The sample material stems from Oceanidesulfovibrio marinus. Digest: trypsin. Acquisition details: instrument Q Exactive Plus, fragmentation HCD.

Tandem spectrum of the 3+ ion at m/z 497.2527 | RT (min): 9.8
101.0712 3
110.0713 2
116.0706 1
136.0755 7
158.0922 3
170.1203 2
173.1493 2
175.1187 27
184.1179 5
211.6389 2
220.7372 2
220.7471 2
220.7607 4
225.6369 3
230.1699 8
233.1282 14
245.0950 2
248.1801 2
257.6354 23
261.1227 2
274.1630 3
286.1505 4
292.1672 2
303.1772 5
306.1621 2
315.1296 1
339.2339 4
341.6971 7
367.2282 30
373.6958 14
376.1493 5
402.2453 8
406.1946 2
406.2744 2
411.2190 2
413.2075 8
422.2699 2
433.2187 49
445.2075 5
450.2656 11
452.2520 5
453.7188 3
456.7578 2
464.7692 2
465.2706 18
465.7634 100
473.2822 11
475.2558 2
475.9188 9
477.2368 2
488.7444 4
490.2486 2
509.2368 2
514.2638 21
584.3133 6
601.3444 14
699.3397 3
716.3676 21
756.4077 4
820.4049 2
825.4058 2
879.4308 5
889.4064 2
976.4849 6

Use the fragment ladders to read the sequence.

Precursor: m/z 497.2527; charge: 3+; neutral mass: 1488.736 Da.

y series, read from the C-terminus, beginning at water plus a proton (19.018):
y1 175.1187: +156.1009 = R
y2 303.1772: +128.0585 = Q
y3 402.2453: +99.0681 = V
y4 473.2822: +71.0369 = A
y5 601.3444: +128.0622 = Q
y6 716.3676: +115.0232 = D
y7 879.4308: +163.0632 = Y
y8 976.4849: +97.0541 = P
How far from the last y ion to MH+? 513.26 = a gap (could be H + M(+15.99), after taking off the terminal +229.16, in either order)

For the b series, read from the N-terminus and start from a proton (1.007):
b1 367.2282: +366.2209 = H with the terminal +229.16
b2 514.2638: +147.0356 = M(+15.99)
b 889.4064: +375.1426 = residues left unassigned

The assignment is (+229.16)-HM(+15.99)PYDQAVQR, and calculation gives its mass as 1488.735 Da.

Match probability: 99%
Annotated peaks: 367.2282 = b(1), 175.1187 = y(1), 257.6354 = b(2)(2+), 716.3676 = y(6), 514.2638 = b(2), 233.1282 = internal PY-CO, 601.3444 = y(5), 450.2656 = b(2)-CH4SO, 473.2822 = y(4), 475.9188 = parent-CH4SO(3+), 402.2453 = y(3), 230.1699 = cleaved tag, 136.0755 = imm Y, 584.3133 = y(5)-NH3, 976.4849 = y(8), 879.4308 = y(7), 445.2075 = b(5)(2+), 184.1179 = b(1)(2+), 303.1772 = y(2), 376.1493 = internal PYD, 339.2339 = a(1), 488.7444 = y(8)(2+), 286.1505 = y(2)-NH3, 158.0922 = y(1)-NH3, 101.0712 = imm Q, 699.3397 = y(6)-NH3, 306.1621 = b(3)(2+), 509.2368 = b(6)(2+), 825.4058 = b(5)-CH4SO, 110.0713 = imm H, 261.1227 = internal PY, 889.4064 = b(5), 245.0950 = internal M(+15.99)P, 315.1296 = internal DQA